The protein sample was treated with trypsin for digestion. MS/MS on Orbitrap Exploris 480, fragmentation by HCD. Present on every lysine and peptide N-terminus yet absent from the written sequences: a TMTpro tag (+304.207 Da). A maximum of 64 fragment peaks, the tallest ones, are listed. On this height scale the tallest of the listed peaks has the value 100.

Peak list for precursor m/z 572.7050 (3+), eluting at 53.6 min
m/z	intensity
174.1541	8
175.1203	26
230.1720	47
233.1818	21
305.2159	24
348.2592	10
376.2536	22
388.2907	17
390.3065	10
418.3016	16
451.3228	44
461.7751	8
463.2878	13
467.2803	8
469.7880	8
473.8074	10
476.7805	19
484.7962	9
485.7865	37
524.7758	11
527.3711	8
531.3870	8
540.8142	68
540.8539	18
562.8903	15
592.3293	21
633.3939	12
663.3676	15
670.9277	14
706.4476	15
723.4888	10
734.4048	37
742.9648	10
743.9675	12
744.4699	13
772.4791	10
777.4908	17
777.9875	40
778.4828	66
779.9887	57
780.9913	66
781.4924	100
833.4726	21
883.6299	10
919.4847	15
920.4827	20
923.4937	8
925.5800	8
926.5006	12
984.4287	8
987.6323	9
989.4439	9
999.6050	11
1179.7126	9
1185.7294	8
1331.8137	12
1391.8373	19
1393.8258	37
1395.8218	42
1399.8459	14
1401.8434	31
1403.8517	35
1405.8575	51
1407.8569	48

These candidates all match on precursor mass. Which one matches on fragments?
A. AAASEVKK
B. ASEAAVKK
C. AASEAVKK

Result: B, ASEAAVKK. Matches among the b and y ions: 7 for A, 12 for B and 9 for C.

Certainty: secure
What each peak is: 451.3228 -> y1 | 734.4048 -> b5 | 305.2159 -> whole tag | 376.2536 -> b1 | 592.3293 -> b3 | 833.4726 -> b6 | 663.3676 -> b4 | 562.8903 -> y5^2 | 670.9277 -> y7^2 | 463.2878 -> b2 | 633.3939 -> b7^2 | 348.2592 -> a1 | 883.6299 -> y2 | 527.3711 -> y4^2